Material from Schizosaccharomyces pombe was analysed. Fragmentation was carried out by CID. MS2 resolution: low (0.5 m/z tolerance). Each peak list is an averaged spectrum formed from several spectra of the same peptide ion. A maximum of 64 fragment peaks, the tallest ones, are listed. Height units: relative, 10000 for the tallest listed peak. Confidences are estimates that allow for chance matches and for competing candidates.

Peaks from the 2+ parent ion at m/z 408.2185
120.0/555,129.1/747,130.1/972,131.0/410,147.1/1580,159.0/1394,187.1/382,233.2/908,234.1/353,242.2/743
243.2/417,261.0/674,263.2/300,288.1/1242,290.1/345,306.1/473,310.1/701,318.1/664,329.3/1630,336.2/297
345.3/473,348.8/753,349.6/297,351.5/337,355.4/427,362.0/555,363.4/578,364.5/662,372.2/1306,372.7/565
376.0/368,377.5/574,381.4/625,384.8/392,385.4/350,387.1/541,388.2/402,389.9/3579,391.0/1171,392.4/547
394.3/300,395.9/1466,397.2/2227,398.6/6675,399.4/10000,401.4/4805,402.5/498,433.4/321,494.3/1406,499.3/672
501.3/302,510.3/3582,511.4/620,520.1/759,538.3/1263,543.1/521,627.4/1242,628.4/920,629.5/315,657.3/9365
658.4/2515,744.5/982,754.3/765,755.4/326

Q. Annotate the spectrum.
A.
y1 +K	147.1
y2 +Y	310.1
y3 +S	397.2
y4 +L	510.3
y5 +F	657.3
y5 2+	329.3
y6 +S	744.5
b2 +AS	159.0
b3 +F	306.1
y1-H2O	129.1
y1-NH3	130.1
b3-H2O	288.1
precursor-H2O 2+	399.4
imm F	120.0
y4 isotope	511.4
y5 isotope	658.4

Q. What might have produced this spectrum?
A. ASFLSYK 99%

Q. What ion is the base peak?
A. The peak at m/z 399.4 is the ion precursor-H2O 2+, which here means the whole peptide after loss of water.

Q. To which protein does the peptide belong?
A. Phosphatidylinositol 4-kinase stt4 (stt4, Q9USR3), residues 1123 to 1129.

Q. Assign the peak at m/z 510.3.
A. The peak at m/z 510.3 belongs to y4, i.e. the last 4 residues (LSYK), charge 1+.

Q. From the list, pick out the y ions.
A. y1, y2, y3, y4, y5 and y6.